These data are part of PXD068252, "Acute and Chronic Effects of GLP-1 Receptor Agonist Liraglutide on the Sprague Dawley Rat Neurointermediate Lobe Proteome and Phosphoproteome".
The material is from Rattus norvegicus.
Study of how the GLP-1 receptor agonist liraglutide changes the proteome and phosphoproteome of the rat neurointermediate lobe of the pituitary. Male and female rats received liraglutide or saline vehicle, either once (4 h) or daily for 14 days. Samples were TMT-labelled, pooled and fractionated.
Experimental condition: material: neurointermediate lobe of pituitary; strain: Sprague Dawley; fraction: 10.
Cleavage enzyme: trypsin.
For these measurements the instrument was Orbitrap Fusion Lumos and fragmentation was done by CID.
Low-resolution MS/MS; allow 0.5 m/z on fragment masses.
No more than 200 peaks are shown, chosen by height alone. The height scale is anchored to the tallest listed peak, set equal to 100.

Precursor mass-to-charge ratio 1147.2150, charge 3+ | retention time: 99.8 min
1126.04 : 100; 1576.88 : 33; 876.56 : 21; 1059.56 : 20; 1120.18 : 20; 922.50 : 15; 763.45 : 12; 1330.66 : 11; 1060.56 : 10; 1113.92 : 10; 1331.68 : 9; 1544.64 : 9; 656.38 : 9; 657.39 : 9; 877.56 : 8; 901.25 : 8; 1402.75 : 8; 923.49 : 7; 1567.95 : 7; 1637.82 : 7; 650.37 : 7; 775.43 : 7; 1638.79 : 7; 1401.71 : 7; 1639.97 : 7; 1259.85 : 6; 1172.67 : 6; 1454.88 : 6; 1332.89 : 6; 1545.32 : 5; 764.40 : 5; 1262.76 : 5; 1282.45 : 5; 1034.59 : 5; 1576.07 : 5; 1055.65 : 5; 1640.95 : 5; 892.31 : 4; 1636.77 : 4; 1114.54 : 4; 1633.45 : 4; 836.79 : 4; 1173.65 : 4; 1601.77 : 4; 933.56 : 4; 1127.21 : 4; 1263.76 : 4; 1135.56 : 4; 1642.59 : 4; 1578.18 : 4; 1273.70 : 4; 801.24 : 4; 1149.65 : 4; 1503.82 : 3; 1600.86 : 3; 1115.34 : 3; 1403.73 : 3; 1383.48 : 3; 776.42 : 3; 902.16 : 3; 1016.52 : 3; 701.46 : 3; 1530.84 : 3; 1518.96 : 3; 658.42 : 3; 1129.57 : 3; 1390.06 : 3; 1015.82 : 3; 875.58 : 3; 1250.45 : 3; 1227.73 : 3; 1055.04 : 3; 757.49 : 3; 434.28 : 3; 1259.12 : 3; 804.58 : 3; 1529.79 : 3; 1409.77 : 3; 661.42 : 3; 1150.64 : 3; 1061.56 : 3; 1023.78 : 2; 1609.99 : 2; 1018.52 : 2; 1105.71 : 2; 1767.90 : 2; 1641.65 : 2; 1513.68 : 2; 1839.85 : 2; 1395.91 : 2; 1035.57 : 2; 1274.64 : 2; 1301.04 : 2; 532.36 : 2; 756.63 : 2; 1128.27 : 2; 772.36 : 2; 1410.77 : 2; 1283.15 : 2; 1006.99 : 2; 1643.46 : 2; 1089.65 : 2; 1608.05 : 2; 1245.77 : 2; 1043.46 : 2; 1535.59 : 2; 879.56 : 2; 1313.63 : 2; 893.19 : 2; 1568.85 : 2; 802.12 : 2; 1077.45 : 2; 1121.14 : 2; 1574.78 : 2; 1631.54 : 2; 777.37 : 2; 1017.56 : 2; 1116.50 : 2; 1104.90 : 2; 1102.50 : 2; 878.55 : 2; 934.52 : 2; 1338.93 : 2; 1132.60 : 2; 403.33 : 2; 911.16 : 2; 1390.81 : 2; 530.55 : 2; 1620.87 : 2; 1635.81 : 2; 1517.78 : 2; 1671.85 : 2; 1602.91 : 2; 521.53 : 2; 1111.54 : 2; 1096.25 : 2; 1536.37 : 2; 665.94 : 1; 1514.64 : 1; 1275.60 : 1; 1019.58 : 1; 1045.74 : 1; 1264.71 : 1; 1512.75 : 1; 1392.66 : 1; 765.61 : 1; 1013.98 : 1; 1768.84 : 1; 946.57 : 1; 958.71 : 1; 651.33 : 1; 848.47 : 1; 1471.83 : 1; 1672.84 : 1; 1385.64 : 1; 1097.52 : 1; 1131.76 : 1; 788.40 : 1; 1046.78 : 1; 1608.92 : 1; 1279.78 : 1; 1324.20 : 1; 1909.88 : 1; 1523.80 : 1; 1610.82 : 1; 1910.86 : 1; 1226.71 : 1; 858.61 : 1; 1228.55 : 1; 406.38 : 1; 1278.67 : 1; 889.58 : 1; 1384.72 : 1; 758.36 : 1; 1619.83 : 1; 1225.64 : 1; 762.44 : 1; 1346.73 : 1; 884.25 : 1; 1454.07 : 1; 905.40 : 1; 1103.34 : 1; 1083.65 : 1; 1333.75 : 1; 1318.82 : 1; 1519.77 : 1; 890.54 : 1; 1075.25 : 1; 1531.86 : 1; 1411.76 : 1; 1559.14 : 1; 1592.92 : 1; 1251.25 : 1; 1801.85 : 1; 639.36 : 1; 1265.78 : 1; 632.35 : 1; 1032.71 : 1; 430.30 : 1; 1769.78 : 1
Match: [TMTpro]-ESELLGTDLM[Oxidation]NDEAAQAGTLHFN[Deamidated]EEDLR [unlikely]; or [TMTpro]-ESELLGTDLM[Oxidation]NDEAAQ[Deamidated]AGTLHFNEEDLR [unlikely]; or [TMTpro]-ESELLGTDLM[Oxidation]N[Deamidated]DEAAQAGTLHFNEEDLR [unlikely]; or [TMTpro]-ESELLGTDLM[Oxidation]NDEAAQAGTLHFNEEDLR at M+1 [unlikely]
Precursor neutral mass: 3438.623 Da
Interpreted peaks (first sequence):
- 532.36: y4
- 661.42: y5
- 1060.56: y8
- 1331.68: y11
- 1402.75: y12
- 1530.84: y13
- 1601.77: y14
- 1503.82: y27++
- 434.28: b1
- 650.37: b3
- 763.45: b4
- 876.56: b5
- 933.56: b6
- 1034.59: b7
- 1149.65: b8
- 1262.76: b9
- 1409.77: b10
- 1767.90: b13
- 1055.04: b17++
- 1259.12: b21++
- 1454.88: b24++
- 1576.88: b26++
- 1633.45: b27++
- 651.33: b3 13C
- 764.40: b4 13C
- 877.56: b5 13C
- 934.52: b6 13C
- 1035.57: b7 13C
- 1061.56: y8 13C
- 1150.64: b8 13C
- 1263.76: b9 13C
- 1403.73: y12 13C
- 1410.77: b10 13C
- 1531.86: y13 13C
- 1602.91: y14 13C
- 1768.84: b13 13C